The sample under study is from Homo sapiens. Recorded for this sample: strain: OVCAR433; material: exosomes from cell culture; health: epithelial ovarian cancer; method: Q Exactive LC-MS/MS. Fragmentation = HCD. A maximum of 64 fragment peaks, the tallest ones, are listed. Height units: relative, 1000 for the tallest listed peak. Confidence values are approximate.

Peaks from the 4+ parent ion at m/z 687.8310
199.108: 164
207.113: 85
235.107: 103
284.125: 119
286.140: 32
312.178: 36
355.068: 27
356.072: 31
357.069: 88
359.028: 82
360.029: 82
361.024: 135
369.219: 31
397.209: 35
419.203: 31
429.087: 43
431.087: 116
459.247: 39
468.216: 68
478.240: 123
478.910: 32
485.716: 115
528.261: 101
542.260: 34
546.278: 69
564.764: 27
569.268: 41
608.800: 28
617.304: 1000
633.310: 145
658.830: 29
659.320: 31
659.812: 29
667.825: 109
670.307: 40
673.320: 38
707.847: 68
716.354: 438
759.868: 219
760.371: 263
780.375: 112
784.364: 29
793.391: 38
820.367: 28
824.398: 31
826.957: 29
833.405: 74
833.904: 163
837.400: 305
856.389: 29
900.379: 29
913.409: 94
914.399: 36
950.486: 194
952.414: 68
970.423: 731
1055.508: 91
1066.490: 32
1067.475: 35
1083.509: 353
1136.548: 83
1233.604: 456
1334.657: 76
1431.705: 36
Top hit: AASTHTTNEGIFSPTPGELGFSSFHR (0.99)
PTMs: none; Molecular formula: C121H178N34O40; Monoisotopic mass: 2747.2940 Da; Mass error: +0.3 ppm; Share of listed intensity explained: 80%; Bonds covered: 18 of 25
Explained peaks:
312.178	y2
459.247	y3
546.278	y4
633.310	y5
780.375	y6
837.400	y7
419.203	y7++
950.486	y8
1136.548	y10
1233.604	y11
617.304	y11++
1334.657	y12
667.825	y12++
1431.705	y13
716.354	y13++
759.868	y14++
833.405	y15++
468.216	b5
569.268	b6
784.364	b8
913.409	b9
970.423	b10
485.716	b10++
1083.509	b11
542.260	b11++
820.367	y7-NH3
658.830	y12-H2O++
659.320	y12-NH3++
824.398	y15-H2O++
952.414	b10-H2O
1066.490	b11-NH3
1055.508	a11
199.108	internal-PT
207.113	internal-FS-CO
235.107	internal-FS
284.125	internal-PGE
286.140	internal-SPT
397.209	internal-PGEL
760.371	y14++ 13C